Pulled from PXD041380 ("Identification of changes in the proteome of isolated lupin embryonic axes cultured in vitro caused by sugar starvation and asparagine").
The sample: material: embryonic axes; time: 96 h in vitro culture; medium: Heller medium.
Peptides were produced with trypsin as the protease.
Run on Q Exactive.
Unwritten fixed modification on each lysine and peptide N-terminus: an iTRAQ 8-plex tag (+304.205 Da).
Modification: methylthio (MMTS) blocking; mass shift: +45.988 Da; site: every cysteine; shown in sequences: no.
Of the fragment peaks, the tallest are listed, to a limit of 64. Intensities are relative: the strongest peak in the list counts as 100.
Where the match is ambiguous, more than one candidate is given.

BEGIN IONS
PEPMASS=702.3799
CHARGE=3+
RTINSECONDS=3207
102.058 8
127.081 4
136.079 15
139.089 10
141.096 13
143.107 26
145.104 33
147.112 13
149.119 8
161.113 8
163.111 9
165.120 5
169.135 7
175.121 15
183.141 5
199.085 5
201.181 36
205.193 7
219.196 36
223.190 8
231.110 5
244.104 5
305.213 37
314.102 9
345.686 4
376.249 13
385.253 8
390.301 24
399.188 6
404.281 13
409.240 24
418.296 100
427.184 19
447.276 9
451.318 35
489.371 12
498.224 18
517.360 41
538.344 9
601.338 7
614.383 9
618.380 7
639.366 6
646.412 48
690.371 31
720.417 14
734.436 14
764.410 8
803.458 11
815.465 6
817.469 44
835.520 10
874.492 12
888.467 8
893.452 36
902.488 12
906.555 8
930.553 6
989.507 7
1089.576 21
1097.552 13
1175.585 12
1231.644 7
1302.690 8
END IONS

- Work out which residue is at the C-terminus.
  That is arginine (R).

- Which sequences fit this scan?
  AAQDIAN(deam)GELPPTHPIR
Confidence: 0.98

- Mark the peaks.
  y(1)	175.12
y(3)	385.25
y(6)	720.42
y(7)	817.47
y(7)++	409.24
y(8)	930.55
y(11)	1231.64
y(12)	1302.69
b(1)	376.25
b(4)	690.37
b(5)	803.46
b(6)	874.49
b(7)	989.51
b(9)	1175.59
tag ion	305.21

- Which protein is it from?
  Putative 14-3-3 protein (Lalb_Chr10g0102501, A0A6A4PXA4, Lupinus albus), residues 161 to 177; the same sequence is also encoded elsewhere (other genes: 2).

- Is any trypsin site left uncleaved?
  Count: 0.

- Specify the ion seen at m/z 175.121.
  The annotation at m/z 175.121 is y(1), which stands for the last residue (R), charge 1+.

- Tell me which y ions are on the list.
  y1, y3, y6, y7, y8, y11 and y12.